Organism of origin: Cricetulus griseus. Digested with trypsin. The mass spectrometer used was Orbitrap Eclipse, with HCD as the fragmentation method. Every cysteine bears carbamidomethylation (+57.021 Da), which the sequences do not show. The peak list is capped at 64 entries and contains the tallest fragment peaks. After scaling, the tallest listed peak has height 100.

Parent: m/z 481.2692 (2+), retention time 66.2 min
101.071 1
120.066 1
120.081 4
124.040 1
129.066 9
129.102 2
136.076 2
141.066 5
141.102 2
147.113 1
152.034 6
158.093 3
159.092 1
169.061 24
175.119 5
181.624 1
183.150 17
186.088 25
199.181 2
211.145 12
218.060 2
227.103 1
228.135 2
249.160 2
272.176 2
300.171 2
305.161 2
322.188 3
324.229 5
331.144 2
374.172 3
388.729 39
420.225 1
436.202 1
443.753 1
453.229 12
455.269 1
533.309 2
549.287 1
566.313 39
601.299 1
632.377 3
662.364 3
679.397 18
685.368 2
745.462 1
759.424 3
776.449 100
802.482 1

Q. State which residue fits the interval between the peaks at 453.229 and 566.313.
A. Spacing 113.084 -> leucine or isoleucine (L/I), residue mass 113.084.

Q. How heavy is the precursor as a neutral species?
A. The neutral mass is 960.524 Da, from (m/z − 1.00728) × 2.

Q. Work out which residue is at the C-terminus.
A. Arginine [R].

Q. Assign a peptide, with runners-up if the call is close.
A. GQPLLMFR
How sure: very strong, 99%

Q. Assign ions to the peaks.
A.
Imm-Q	101.071
Imm-F	120.081
a2	158.093
b2-NH3	169.061
y1	175.119
int. PL-CO	183.150
b2	186.088
int. PL	211.145
y2-NH3	305.161
y2	322.188
int. PLL	324.229
y6++	388.729
y3-NH3	436.202
y3	453.229
int. PLLM	455.269
y4-NH3	549.287
y4	566.313
y5-NH3	662.364
y5	679.397
y6-NH3	759.424
y6	776.449